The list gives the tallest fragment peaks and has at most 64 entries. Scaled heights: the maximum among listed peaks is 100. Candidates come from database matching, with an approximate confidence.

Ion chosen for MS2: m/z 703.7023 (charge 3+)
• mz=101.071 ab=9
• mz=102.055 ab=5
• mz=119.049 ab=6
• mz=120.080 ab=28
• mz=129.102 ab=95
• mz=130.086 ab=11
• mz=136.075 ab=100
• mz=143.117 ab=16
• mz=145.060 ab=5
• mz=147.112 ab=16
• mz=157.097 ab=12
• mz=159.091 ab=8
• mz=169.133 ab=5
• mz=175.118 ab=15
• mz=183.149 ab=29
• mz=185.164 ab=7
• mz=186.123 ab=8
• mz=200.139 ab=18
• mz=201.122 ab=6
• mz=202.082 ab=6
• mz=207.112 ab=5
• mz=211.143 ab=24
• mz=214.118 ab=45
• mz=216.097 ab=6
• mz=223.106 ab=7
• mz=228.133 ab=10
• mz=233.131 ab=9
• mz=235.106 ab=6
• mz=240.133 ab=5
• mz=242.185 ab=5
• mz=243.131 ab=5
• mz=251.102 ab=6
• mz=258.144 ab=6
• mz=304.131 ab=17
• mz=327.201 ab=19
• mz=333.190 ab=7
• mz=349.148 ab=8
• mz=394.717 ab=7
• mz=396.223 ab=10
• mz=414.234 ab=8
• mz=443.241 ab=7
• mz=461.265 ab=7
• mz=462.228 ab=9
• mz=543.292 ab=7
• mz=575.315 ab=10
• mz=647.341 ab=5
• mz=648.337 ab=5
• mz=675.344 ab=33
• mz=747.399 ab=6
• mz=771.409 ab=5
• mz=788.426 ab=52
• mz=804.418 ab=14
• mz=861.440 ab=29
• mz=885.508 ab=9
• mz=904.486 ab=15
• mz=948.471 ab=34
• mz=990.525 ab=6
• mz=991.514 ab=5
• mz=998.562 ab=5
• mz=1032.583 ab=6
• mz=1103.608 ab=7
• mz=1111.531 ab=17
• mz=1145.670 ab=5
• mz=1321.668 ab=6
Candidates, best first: {"[Carbamidomethyl]-VGISFNLPLYSGGATNSQVK": "60%", "[Carbamidomethyl]-VGLSFNLPLYSGGATNSQVK": "25%"}
The I/L forms fit the peaks equally well.
Measured neutral mass: 2108.085 Da
Peak identities, assuming the first:
101.071 → Imm-Q
120.080 → Imm-F
129.102 → a1
130.086 → y1-NH3
136.075 → Imm-Y
145.060 → int SG
147.112 → y1
157.097 → b1
183.149 → int LP-CO
186.123 → a2
200.139 → int NL-CO
201.122 → int IS
202.082 → int NS
207.112 → int SF-CO
211.143 → int LP
214.118 → b2
216.097 → int TN
223.106 → int YS-CO
228.133 → int NL
235.106 → int SF
240.133 → int GIS-H2O
251.102 → int YS
258.144 → int GIS
327.201 → b3
349.148 → int SFN
396.223 → b4-H2O
414.234 → b4
543.292 → b5-H2O
575.315 → y5
675.344 → b6
747.399 → y7
788.426 → b7
804.418 → y8
861.440 → y9
948.471 → y10
998.562 → b9
1111.531 → y11
1321.668 → y13

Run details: The proteins were cleaved with trypsin. Recorded with HCD fragmentation (instrument: Q Exactive HF).